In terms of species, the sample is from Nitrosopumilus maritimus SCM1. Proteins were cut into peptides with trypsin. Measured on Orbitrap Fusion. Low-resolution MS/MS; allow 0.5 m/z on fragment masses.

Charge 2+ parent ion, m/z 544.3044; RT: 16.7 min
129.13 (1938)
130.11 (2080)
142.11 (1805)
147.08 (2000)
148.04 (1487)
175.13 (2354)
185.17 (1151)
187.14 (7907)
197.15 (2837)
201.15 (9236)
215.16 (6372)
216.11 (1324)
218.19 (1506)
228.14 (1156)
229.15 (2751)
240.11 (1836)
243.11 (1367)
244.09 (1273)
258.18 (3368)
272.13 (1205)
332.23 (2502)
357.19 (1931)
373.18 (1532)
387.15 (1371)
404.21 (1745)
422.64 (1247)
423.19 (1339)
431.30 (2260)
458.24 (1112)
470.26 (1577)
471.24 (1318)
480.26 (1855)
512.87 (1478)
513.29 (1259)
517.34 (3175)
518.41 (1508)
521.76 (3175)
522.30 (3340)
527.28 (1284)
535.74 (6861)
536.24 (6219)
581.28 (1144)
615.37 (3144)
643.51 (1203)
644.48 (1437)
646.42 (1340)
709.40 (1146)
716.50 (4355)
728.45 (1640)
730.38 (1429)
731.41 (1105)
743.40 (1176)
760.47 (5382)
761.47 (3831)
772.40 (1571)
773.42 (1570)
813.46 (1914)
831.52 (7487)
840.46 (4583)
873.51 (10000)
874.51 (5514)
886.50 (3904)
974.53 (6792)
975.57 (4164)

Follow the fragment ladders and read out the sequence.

The precursor sits at m/z 544.3044 with charge 2+, so the neutral mass is 1086.594 Da.

y series, C-terminal end first, starting from the mass of water plus a proton (19.018):
y1 147.08: +128.06 = K/Q
y3 404.21: +257.13 = possibly A + W, or C(+57.02) + P, or E + K/Q, or R + T
y4 517.34: +113.13 = L/I
y5 646.42: +129.08 = E
y6 760.47: +114.05 = N
y7 873.51: +113.04 = L/I
y8 974.53: +101.02 = T
Spacing between the final y ion and MH+: 113.07 = L/I

These singly charged ions give only part of the sequence: LTLNEL<257.13>(K/Q). Each L may be isoleucine.

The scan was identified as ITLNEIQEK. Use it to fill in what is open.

QE accounts for the 257.13 gap (calc. 257.101).
Its calculated mass is 1086.592 Da, and the precursor gives 1086.594.

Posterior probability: 99%
Peak labels: 129.13 y1-H2O, 130.11 y1-NH3, 147.08 y1, 187.14 a2, 197.15 b2-H2O, 215.16 b2, 404.21 y3, 517.34 y4, 646.42 y5, 743.40 y6-NH3, 760.47 y6, 873.51 y7, 874.51 y7 M+1, 974.53 y8, 975.57 y8 M+1